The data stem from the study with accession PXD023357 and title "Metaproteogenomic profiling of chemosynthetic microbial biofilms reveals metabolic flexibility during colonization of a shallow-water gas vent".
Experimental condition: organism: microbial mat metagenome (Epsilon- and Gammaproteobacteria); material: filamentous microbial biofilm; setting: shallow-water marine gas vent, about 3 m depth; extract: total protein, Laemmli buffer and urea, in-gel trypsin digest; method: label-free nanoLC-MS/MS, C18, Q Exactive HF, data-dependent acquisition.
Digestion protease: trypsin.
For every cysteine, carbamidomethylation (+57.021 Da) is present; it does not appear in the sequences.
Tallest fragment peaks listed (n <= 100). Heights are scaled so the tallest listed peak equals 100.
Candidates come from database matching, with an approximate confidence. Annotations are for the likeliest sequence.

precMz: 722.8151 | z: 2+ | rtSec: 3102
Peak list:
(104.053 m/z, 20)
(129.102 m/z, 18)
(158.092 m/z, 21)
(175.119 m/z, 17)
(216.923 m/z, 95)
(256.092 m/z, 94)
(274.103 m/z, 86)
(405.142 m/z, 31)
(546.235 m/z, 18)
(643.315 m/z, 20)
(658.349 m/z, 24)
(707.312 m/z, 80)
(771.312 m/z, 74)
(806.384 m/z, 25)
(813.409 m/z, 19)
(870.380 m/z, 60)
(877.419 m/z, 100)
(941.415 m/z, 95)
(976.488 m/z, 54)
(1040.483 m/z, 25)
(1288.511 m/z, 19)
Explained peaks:
y1 +R	175.119
y7	771.312
y8 +V	870.380
y9 +A	941.415
y10 +V	1040.483
b3 +DSA	274.103
b4 +M	405.142
y1-NH3	158.092
y7-CH4SO	707.312
y8-CH4SO	806.384
y9-CH4SO	877.419
y10-CH4SO	976.488
b3-H2O	256.092
M immonium	104.053
Peptide matches:
#1 DSAMVAVGM[Oxidation]GM[Oxidation]TSR [90%]
Mass error: +0.0 ppm | Matched intensity: 79% | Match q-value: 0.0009 | Neutral mass: 1443.616 Da | Residues whose order the peaks leave open: D1-A3, G8-S13